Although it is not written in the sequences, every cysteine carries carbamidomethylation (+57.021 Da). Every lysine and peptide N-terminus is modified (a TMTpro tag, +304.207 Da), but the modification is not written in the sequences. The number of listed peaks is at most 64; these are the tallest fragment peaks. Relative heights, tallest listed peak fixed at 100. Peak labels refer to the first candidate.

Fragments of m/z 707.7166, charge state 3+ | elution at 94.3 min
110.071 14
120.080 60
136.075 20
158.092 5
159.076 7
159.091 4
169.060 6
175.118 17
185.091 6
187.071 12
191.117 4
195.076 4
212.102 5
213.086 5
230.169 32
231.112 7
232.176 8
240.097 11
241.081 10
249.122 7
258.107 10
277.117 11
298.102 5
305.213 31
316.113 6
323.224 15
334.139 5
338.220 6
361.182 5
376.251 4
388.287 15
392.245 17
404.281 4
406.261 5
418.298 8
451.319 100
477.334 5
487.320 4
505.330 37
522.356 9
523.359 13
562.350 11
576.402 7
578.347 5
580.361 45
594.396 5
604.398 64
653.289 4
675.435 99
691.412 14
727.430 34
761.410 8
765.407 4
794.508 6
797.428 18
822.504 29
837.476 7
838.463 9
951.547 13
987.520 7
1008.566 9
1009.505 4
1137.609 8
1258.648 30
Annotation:
451.32 y1
580.36 y2
727.43 y3
392.25 b1
505.33 b2
604.40 b3
675.44 b4
822.50 b5
951.55 b6
1008.57 b7
1137.61 b8
562.35 y2-H2O
837.48 y4-H2O
838.46 y4-NH3
487.32 b2-H2O
477.33 a2
576.40 a3
794.51 a5
159.08 internal EG-CO
169.06 internal EG-H2O
187.07 internal EG
240.10 internal EQ-H2O
249.12 internal FE-CO
258.11 internal EQ
277.12 internal FE
298.10 internal EGE-H2O
316.11 internal EGE
334.14 internal FEG
120.08 immonium F
305.21 cleaved tag
Interpretation: SLVAFEGEEQFEK
Certainty: high
Theoretical neutral mass: 2120.1287 Da
Precursor mass error: -0.3 ppm
From protein: Histone-lysine N-methyltransferase NSD2 (Nsd2, Q8BVE8)
Taxon: Mus musculus
Measured neutral mass: 2120.128 Da

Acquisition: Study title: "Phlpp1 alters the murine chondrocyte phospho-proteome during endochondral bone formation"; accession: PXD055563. The sample derives from Mus musculus. The digest was prepared with trypsin. Which instrument? Orbitrap Fusion Lumos.